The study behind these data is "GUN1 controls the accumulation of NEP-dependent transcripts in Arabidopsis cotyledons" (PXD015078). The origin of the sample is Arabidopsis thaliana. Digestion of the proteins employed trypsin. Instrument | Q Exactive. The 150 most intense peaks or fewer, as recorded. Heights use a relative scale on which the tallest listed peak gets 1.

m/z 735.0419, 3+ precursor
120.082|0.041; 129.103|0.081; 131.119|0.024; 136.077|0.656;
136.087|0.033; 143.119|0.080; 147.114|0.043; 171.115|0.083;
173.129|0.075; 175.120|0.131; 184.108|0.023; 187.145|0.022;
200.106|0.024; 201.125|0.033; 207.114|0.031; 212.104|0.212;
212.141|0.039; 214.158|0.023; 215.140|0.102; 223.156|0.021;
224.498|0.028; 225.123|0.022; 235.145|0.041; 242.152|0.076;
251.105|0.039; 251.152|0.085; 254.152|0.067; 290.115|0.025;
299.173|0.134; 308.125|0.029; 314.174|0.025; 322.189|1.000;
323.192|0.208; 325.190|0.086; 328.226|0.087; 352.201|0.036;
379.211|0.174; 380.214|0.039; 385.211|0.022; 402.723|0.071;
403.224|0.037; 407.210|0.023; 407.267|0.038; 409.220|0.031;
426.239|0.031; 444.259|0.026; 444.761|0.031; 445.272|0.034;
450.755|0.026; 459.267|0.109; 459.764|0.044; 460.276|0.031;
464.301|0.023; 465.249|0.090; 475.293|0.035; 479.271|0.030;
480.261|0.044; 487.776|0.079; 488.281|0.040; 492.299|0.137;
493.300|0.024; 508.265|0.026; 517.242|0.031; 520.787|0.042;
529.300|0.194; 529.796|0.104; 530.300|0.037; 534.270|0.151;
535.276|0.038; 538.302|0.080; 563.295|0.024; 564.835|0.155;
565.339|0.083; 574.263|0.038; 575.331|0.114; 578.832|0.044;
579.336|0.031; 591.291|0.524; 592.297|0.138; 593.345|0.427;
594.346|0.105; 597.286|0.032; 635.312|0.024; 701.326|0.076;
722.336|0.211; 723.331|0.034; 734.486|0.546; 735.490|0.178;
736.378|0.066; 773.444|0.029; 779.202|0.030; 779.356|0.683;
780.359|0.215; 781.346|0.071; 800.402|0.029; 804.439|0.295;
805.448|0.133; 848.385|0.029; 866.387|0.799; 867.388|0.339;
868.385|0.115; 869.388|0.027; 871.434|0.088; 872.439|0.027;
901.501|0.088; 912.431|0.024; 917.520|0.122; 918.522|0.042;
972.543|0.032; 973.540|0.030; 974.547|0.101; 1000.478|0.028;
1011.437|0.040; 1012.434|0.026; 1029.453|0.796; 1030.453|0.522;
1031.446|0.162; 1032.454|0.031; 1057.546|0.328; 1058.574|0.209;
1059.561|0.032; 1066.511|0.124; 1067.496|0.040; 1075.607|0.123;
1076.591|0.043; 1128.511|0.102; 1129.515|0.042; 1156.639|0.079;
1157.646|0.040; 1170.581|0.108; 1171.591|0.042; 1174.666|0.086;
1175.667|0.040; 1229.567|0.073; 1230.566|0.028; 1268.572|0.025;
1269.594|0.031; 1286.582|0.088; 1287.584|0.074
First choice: IQHLTPNIGTVYSGMGPDFR (prob. 99%)
Elemental formula: C98H151N27O29S; Theoretical neutral mass: 2202.0892 Da; Share of listed intensity explained: 73%; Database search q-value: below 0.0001; Protein: Proteasome subunit alpha type-2-B (PAB2, Q8L4A7); Organism: Arabidopsis thaliana; Order taken from the database: I1-Q2, P6-N7, P17-D18
Assigned peaks: imm F at 120.082 | imm Y at 136.077 | int IG-CO at 143.119 | int IG at 171.115 | int TV-CO at 173.129 | y(1) at 175.120 | int PN-CO at 184.108 | int LT-CO at 187.145 | int TV at 201.125 | int PN at 212.104 | a(2) at 214.158 | int LT at 215.140 | int HL-CO at 223.156 | b(2)-NH3 at 225.123 | b(2) at 242.152 | int YS at 251.105 | int HL at 251.152 | int YSG-H2O at 290.115 | int YSG at 308.125 | y(2) at 322.189 | y(2) iso1 at 323.192 | int PNI at 325.190 | int HLT at 352.201 | b(3) at 379.211 | b(3) iso1 at 380.214 | b(7)++ at 402.723 | b(7)++ iso1 at 403.224 | int LTPN at 426.239 | b(8)-NH3++ at 450.755 | b(8)++ at 459.267 | b(8)++ iso1 at 459.764 | a(4) at 464.301 | int QHLT at 480.261 | b(9)++ at 487.776 | b(9)++ iso1 at 488.281 | b(4) at 492.299 | b(4) iso1 at 493.300 | y(4)-NH3 at 517.242 | b(10)-H2O++ at 529.300 | y(4) at 534.270 | y(4) iso1 at 535.276 | b(10)++ at 538.302 | y(5)-NH3 at 574.263 | b(5)-H2O at 575.331 | b(11)-H2O++ at 578.832 | b(11)-H2O++ iso1 at 579.336 | y(5) at 591.291 | y(5) iso1 at 592.297 | b(5) at 593.345 | b(5) iso1 at 594.346 | y(6) at 722.336 | y(7) at 779.356 | y(7) iso1 at 780.359 | b(7) at 804.439 | b(7) iso1 at 805.448 | y(8)-H2O at 848.385 | y(8) at 866.387 | y(8) iso1 at 867.388 | y(8) iso2 at 868.385 | y(8) iso3 at 869.388 | b(8) at 917.520 | b(8) iso1 at 918.522 | b(9) at 974.547 | y(9)-H2O at 1011.437 | y(9)-H2O iso1 at 1012.434 | y(9) at 1029.453 | y(9) iso1 at 1030.453 | b(10)-NH3 at 1058.574 | y(10) at 1128.511 | y(10) iso1 at 1129.515 | b(11) at 1174.666 | b(11) iso1 at 1175.667 | y(11) at 1229.567 | y(11) iso1 at 1230.566 | y(12)-H2O at 1268.572 | y(12) at 1286.582 | y(12) iso1 at 1287.584